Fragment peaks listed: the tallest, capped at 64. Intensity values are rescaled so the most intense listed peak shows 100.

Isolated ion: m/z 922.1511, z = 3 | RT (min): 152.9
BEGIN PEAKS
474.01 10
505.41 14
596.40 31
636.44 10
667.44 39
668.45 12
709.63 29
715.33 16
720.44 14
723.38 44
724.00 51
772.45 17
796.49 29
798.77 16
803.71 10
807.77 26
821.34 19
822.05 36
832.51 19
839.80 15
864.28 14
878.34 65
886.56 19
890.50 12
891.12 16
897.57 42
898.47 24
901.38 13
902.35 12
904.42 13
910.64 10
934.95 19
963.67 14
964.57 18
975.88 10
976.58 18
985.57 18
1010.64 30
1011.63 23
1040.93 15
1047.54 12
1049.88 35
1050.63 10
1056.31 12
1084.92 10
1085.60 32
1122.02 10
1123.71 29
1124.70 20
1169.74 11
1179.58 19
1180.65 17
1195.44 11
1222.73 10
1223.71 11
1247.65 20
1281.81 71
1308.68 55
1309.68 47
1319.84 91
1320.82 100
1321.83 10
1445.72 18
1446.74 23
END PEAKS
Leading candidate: (+229.16)-DQ(+0.98)LQTFSEEHPVLLTEAPLNPR
Est. probability: 65%
Could also be: (+229.16)-DQLQ(+0.98)TFSEEHPVLLTEAPLNPR (prob. 30%)
The doubt is over which residue is modified.
Species: Homo sapiens; Neutral mass: 2763.431 Da
Fragment ions, assuming the first:
596.40  y5
667.44  y6
796.49  y7
897.57  y8
1010.64  y9
1123.71  y10
1222.73  y11
1319.84  y12
807.77  y21^3
963.67  b6
1050.63  b7
1179.58  b8
1308.68  b9
1445.72  b10
723.38  b10^2
821.34  b12^2
878.34  b13^2
1049.88  b16^2
668.45  y6 13C
898.47  y8 13C
1011.63  y9 13C
1124.70  y10 13C
1180.65  b8 13C
1309.68  b9 13C

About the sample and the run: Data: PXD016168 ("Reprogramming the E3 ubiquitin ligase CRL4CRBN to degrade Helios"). Biological source: Homo sapiens. Sample details: run type: fraction series; strain: Jurkat; material: cells; health: T-cell acute lymphoblastic leukemia cell line; time: 4 hours; tmt channels: vehicle (DMSO) x3, ALV1 1 µM, ALV2 1 µM; fraction: 23. Enzyme used for proteolysis: trypsin. Instrument: Orbitrap Fusion Lumos; fragmentation: CID. Expect fragment mass errors of up to 0.5 m/z.